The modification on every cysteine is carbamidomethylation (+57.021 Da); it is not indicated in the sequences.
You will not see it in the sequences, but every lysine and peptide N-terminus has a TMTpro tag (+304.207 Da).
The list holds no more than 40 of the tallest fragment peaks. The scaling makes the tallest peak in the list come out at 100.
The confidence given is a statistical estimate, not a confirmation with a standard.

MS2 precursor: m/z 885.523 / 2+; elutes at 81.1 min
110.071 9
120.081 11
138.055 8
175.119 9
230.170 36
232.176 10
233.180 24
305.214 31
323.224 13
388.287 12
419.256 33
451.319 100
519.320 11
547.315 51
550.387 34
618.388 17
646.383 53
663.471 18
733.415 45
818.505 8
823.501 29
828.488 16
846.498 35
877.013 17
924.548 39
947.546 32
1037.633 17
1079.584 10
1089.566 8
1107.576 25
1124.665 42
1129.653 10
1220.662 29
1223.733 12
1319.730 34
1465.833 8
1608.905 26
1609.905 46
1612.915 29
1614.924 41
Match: NQVSLTCLVK (99%)
Modifications: only the fixed ones
Molecular formula: C65[13C]14H138N16[15N]4O22S
Calculated mass: 1769.0366 Da
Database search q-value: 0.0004
Neutral mass: 1769.031 Da
Assignments:
305.214,intact tag
419.256,b1
451.319,y1
519.320,y6²⁺
547.315,b2
550.387,y2
618.388,a3
646.383,b3
663.471,y3
733.415,b4
818.505,a5
823.501,y4
828.488,b5-H2O
846.498,b5
877.013,parent-NH3²⁺
924.548,y5
947.546,b6
1037.633,y6
1079.584,a7
1089.566,b7-H2O
1107.576,b7
1124.665,y7
1220.662,b8
1223.733,y8
1319.730,b9

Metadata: The biological source of the sample is Homo sapiens. Digestion enzyme: trypsin. Recorded with HCD fragmentation (instrument: Orbitrap Exploris 480).